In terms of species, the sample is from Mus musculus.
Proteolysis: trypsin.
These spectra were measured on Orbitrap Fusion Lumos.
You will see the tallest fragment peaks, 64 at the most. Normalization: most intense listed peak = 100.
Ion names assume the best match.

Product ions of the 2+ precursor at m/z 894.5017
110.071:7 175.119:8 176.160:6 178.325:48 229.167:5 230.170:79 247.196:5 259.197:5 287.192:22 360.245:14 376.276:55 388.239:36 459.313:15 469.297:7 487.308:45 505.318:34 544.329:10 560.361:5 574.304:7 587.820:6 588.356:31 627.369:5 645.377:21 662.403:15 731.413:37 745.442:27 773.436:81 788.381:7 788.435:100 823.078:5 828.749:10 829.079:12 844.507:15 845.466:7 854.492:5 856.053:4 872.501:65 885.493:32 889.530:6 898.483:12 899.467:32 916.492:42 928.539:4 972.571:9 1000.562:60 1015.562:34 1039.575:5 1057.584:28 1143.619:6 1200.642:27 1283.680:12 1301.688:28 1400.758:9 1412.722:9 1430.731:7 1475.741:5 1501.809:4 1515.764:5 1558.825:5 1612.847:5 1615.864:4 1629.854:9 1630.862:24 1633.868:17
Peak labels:
y1+ +K(tmt) 376.276
y2+ +E 505.318
y4+ +PE 731.413
y5+ +G 788.435
y6+ +Q 916.492
y7+ +V 1015.562
y8+ +Q 1143.619
y9+ +G 1200.642
y10+ +T 1301.688
y11+ +V 1400.758
y12+ +T 1501.809
b1+ +(tmt)-G 287.192
b2+ +T 388.239
b3+ +V 487.308
b4+ +T 588.356
b5+ +G 645.377
b6+ +Q 773.436
b7+ +V 872.501
b8+ +Q 1000.562
b9+ +G 1057.584
b11+ +PE 1283.680
b12+ +E 1412.722
y6-H2O+ 898.483
y6-NH3+ 899.467
b3-H2O+ 469.297
b5-H2O+ 627.369
b7-H2O+ 854.492
b9-H2O+ 1039.575
a1+ 259.197
a2+ 360.245
a3+ 459.313
a4+ 560.361
a6+ 745.442
a7+ 844.507
a8+ 972.571
precursor-H2O++ 885.493
tag ion 230.170
Putative peptide: (tmt)-GTVTGQVQGPEEK(tmt) - 99%
Modified residues: a TMT 6/10/11-plex tag on the N-terminus and a TMT 6/10/11-plex tag on K13; Elemental formula: C71[13C]8H132N18[15N]2O26; Calculated monoisotopic mass: 1786.9831 Da; Precursor mass error: +3.2 ppm; Explained intensity: 81%; Taxon: Mus musculus